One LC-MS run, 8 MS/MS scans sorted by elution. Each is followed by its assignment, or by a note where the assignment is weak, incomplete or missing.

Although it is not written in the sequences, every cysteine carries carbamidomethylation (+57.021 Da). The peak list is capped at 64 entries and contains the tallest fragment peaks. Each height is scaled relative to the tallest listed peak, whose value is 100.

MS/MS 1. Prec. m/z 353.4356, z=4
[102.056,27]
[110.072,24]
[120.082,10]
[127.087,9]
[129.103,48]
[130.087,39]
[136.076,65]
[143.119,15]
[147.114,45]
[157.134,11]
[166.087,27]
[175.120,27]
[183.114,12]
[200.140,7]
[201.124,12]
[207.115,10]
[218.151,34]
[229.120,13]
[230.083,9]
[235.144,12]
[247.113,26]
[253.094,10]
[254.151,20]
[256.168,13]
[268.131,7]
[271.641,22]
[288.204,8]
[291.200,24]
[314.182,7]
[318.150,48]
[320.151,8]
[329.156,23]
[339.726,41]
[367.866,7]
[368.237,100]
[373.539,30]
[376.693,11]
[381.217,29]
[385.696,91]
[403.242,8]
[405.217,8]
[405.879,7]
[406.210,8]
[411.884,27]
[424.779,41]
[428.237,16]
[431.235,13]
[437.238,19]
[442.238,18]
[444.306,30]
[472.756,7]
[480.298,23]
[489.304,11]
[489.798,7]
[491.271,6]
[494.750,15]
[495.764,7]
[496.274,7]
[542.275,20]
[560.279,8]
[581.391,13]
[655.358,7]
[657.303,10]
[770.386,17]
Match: RNEQLTLHDER, 45%
What each peak is: y1+ at 175.120, y6+ at 770.386, y6++ at 385.696, y7++ at 442.238, b7++ at 428.237, y6-H2O++ at 376.693, imm. E at 102.056, imm. H at 110.072

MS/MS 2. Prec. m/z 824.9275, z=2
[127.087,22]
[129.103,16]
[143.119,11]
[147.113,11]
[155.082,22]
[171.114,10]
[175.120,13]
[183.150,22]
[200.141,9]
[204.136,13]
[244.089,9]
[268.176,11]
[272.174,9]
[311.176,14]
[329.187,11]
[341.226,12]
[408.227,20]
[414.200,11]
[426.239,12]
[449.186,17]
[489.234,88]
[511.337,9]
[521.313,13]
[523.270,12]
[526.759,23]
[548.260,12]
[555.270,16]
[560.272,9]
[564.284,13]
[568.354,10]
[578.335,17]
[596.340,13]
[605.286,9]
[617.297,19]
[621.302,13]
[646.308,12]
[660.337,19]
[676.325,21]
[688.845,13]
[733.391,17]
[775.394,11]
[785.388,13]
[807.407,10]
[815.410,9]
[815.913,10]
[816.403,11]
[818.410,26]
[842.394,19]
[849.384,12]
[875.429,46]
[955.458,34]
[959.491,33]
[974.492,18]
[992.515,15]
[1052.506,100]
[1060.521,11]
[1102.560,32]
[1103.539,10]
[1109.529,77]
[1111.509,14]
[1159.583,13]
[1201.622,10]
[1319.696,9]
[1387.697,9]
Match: KAEPYETSQGKGTPR, 90%
What each peak is: y1+ at 175.120, y2+ at 272.174, b2+ at 200.141, b3+ at 329.187, b4+ at 426.239, b3-H2O+ at 311.176, b4-H2O+ at 408.227, parent-H2O++ at 815.913, parent-NH3++ at 816.403

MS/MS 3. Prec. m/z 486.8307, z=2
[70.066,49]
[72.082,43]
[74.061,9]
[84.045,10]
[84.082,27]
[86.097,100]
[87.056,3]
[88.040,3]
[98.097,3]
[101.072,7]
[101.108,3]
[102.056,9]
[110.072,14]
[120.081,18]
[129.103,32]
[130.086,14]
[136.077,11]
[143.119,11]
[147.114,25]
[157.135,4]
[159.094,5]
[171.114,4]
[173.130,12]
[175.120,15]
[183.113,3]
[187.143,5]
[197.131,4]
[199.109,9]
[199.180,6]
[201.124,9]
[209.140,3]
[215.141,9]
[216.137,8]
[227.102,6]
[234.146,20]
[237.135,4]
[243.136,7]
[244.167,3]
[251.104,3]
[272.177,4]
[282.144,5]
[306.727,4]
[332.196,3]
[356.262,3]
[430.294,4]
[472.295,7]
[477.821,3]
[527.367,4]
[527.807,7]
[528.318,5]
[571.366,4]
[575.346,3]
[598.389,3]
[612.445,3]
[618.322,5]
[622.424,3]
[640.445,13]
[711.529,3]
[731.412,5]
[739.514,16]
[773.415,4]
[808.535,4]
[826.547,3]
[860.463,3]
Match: KAIISLLSK, 85%
What each peak is: y1+ at 147.114, y2+ at 234.146, b7+ at 739.514, b8+ at 826.547, y1-H2O+ at 129.103, y1-NH3+ at 130.086, y2-H2O+ at 216.137, b2-NH3+ at 183.113, b8-H2O+ at 808.535, a1+ at 101.108, parent-H2O++ at 477.821, imm. K-NH3 at 84.082, imm. L/I at 86.097

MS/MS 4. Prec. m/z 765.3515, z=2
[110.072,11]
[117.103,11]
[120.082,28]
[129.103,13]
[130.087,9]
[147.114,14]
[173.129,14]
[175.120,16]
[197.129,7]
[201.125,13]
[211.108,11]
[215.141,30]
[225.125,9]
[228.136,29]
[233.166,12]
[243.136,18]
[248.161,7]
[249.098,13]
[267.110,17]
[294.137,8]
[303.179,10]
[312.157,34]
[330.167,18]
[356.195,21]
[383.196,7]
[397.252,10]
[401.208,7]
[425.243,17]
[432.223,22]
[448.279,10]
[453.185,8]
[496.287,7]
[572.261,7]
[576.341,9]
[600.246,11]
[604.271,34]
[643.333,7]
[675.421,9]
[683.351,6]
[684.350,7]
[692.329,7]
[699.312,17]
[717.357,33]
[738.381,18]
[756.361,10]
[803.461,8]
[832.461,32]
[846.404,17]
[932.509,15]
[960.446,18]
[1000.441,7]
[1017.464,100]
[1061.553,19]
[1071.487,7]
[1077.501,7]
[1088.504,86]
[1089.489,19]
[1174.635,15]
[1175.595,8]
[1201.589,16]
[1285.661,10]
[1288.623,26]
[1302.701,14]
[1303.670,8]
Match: EHWSHDPFEAFK, 90%
What each peak is: y1+ at 147.114, y6+ at 738.381, y9+ at 1077.501, b2+ at 267.110, b3+ at 453.185, y1-H2O+ at 129.103, y1-NH3+ at 130.087, b2-H2O+ at 249.098, imm. H at 110.072, imm. F at 120.082
Another precursor seems to contribute: ELSLAGNELGDEGAR (2+, m/z 765.88): y1+ at 175.120, b2+ at 243.136, y3+ at 303.179, b3+ at 330.167, y4+ at 432.223, y6+ at 604.271, y7+ at 717.357, y10+ at 1017.464, y11+ at 1088.504, y12+ at 1201.589

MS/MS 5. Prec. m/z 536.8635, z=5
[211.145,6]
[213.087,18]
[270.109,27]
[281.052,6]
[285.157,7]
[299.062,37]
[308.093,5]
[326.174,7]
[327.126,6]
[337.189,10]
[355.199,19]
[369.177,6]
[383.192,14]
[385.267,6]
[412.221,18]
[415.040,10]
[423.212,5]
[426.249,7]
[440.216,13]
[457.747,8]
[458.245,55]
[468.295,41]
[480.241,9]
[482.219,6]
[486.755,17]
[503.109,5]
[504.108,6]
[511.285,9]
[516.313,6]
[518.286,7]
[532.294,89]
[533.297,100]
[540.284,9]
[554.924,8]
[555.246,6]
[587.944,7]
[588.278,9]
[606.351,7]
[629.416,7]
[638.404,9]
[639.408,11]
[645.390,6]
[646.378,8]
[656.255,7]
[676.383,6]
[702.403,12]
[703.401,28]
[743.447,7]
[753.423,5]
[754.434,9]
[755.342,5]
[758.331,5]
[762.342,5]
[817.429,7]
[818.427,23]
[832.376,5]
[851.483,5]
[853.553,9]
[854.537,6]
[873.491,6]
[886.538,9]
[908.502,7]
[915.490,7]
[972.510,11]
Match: M[+15.9949]LM[+15.9949]GLDLLVFAHDHVGHGQSEGER, 55%
What each peak is: y7+ at 762.342, y13+++ at 482.219, y15+++ at 554.924, y16+++ at 587.944, y16+++ isotope at 588.278

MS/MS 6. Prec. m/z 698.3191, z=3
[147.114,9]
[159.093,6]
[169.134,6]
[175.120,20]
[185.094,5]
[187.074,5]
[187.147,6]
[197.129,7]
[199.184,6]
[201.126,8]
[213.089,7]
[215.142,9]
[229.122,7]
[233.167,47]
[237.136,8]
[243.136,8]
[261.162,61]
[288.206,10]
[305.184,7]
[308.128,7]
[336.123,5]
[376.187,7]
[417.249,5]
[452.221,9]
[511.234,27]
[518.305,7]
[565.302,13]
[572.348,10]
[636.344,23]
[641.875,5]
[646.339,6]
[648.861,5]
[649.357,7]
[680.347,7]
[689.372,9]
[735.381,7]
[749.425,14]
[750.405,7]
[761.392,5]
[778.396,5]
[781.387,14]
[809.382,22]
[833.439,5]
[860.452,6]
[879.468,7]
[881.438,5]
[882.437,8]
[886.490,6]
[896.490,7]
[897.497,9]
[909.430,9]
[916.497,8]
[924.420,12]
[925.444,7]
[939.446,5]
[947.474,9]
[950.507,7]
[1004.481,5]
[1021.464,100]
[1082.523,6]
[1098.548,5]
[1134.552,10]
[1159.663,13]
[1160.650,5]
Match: ADCTITM[+15.9949]ADSDFLALM[+15.9949]TGK, 90%
What each peak is: y1+ at 147.114, y3+ at 305.184, y4+ at 452.221, y5+ at 565.302, y6+ at 636.344, y7+ at 749.425, y8+ at 896.490, y10+ at 1098.548, b2+ at 187.074, y6-CH4SO+ at 572.348, y8-NH3+ at 879.468

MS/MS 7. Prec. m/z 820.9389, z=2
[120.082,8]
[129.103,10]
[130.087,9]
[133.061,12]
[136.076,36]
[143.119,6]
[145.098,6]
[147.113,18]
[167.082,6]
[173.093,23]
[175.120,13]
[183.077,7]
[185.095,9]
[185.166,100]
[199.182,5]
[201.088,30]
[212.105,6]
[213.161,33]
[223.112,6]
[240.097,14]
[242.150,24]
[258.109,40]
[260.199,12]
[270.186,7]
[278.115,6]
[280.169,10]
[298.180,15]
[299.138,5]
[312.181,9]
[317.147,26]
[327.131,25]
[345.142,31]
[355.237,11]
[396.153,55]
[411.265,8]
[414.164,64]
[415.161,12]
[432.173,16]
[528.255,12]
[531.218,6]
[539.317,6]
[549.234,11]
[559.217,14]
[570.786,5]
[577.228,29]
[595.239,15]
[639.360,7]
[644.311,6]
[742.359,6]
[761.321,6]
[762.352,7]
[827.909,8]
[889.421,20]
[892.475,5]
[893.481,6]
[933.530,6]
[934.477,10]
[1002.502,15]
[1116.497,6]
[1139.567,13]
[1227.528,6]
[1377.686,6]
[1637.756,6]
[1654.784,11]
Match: LQLFHLFVDSEHR, 90%
What each peak is: y1+ at 175.120, y2+ at 312.181, y4+ at 528.255, y6+ at 742.359, y7+ at 889.421, y8+ at 1002.502, y9+ at 1139.567, b2+ at 242.150, b3+ at 355.237, b5+ at 639.360, imm. F at 120.082

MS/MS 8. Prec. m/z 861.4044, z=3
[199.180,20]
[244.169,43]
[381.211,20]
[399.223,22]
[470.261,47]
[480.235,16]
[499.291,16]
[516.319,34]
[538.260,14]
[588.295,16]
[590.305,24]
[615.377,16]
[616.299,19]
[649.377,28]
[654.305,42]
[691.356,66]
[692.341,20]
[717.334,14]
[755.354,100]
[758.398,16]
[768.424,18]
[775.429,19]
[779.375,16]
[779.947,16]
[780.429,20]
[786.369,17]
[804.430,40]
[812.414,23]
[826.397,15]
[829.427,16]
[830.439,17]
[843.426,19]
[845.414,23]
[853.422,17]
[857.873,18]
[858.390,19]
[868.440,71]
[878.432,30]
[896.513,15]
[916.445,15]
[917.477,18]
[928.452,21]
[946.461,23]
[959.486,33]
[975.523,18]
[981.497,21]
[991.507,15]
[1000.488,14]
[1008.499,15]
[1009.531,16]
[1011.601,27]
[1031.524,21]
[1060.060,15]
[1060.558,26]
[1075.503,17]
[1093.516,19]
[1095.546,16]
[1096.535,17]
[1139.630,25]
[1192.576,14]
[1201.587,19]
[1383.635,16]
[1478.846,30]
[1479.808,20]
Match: FPEELTQTFM[+15.9949]SCNLITGM[+15.9949]FQR, 90%
What each peak is: y5+ at 654.305, y6+ at 755.354, y7+ at 868.440, y9+ at 1095.546, b5+ at 616.299, b6+ at 717.334, b7+ at 845.414, b8+ at 946.461, b9+ at 1093.516, y5-CH4SO+ at 590.305, y6-CH4SO+ at 691.356, b8-H2O+ at 928.452, b9-H2O+ at 1075.503

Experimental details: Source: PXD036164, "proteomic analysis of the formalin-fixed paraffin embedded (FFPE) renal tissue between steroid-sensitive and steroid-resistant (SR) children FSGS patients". The sample comes from Homo sapiens. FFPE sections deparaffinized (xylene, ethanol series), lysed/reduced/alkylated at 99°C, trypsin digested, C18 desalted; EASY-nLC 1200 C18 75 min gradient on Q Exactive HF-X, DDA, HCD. Recorded for this sample: material: kidney biopsy, formalin-fixed paraffin-embedded; clinical group: focal segmental glomerulosclerosis (children). The peptides come from proteins digested with trypsin. Fragmentation | HCD.